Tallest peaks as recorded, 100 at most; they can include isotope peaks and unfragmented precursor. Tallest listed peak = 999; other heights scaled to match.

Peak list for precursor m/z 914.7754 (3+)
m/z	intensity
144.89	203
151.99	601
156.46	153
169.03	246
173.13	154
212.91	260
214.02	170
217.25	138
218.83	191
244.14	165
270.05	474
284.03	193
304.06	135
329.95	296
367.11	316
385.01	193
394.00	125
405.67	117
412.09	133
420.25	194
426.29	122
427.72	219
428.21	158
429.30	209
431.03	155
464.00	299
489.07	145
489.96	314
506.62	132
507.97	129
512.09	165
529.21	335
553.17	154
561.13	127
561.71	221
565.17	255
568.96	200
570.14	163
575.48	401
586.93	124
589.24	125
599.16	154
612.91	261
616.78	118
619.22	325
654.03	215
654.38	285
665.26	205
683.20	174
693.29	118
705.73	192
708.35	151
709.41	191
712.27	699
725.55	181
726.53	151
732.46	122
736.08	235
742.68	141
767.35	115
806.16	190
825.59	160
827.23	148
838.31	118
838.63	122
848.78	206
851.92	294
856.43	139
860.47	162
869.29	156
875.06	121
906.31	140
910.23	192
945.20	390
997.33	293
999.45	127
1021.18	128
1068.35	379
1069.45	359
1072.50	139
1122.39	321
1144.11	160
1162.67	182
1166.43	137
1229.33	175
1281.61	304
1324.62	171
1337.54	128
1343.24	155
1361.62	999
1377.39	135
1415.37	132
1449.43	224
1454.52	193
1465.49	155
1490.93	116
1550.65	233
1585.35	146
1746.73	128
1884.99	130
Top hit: AKPATPAATPDTPAAPDATPDSPDTPATP (confidence 90%)
Mods: none
Molecular formula: C118H184N30O45
Calculated mass: 2741.3032 Da
Mass error: +0.4 ppm
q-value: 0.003
From protein: Activator of osmoprotectant transporter (H16_B0976, Q0K2K7)
Order not shown by the fragments: A1-A8, T9-P10, D11-T12, P13-A15, P16-T19, P20-T25, P26-A27, T28-P29
Peak labels: 217.25 y2 | 270.05 y3-H2O | 367.11 y4-H2O | 385.01 y4 | 561.71 b12++ | 619.22 b7-H2O | 708.35 b8 | 767.35 y8-H2O | 906.31 b10 | 997.33 y10 | 1122.39 b12 | 1361.62 b15

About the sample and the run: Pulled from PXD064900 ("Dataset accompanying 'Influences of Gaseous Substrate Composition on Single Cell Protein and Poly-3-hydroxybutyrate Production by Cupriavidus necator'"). The biological source of the sample is Cupriavidus necator H16. Sample conditions: strain: H16 (ATCC 17699); material: cell pellet; medium: defined minimal medium DSM 55 modified. The peptides come from proteins digested with trypsin. Which instrument? Orbitrap Fusion Lumos. Fragments were measured at unit resolution, so match them within 0.5 m/z.